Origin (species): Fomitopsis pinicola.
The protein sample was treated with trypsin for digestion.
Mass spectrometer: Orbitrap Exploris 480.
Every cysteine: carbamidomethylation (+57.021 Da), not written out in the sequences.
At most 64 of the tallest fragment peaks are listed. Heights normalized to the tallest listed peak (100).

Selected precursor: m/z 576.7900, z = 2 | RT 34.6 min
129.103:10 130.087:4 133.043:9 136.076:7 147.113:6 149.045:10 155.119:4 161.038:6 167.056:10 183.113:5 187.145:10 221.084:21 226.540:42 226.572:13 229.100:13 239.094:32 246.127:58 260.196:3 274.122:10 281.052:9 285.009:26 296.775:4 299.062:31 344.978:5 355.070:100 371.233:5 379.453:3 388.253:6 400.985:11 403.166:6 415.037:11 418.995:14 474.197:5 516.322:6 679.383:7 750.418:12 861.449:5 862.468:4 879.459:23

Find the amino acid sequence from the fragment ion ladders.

The precursor ion at m/z 576.7900 carries charge 2+, so its neutral mass is 1151.565 Da.

y ions: C-terminus first, starting mass water plus a proton (19.018):
y1 147.113: +128.095 = K
y2 260.196: +113.083 = L/I
y3 388.253: +128.057 = Q
y4 516.322: +128.069 = Q
y5 679.383: +163.061 = Y
y6 750.418: +71.035 = A
y7 879.459: +129.041 = E
MH+ - last y ion: 273.11 = perhaps C(+57.02) + L/I, or S + W (order unknown)

b series, read from the N-terminus, beginning at a proton (1.007):
b2 274.122: +273.115 = perhaps C(+57.02) + L/I, or S + W (order unknown)
b3 403.166: +129.044 = E
b4 474.197: +71.031 = A

Together the steps give <gap 273.115>EAYQQLK, with each open stretch written as its mass. L is written for L/I.

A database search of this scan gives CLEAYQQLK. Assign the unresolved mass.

273.115: C[+57.0215]L, 273.115 by calculation
The whole peptide comes to 1151.564 Da, against 1151.565 measured.

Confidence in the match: 99%
Peak assignments: y1-H2O (129.103) | y1-NH3 (130.087) | a1 (133.043) | imm. Y (136.076) | y1 (147.113) | a2 (246.127) | y2 (260.196) | b2 (274.122) | y3-NH3 (371.233) | y3 (388.253) | b3 (403.166) | b4 (474.197) | y4 (516.322) | y5 (679.383) | y6 (750.418) | y7-H2O (861.449) | y7 (879.459)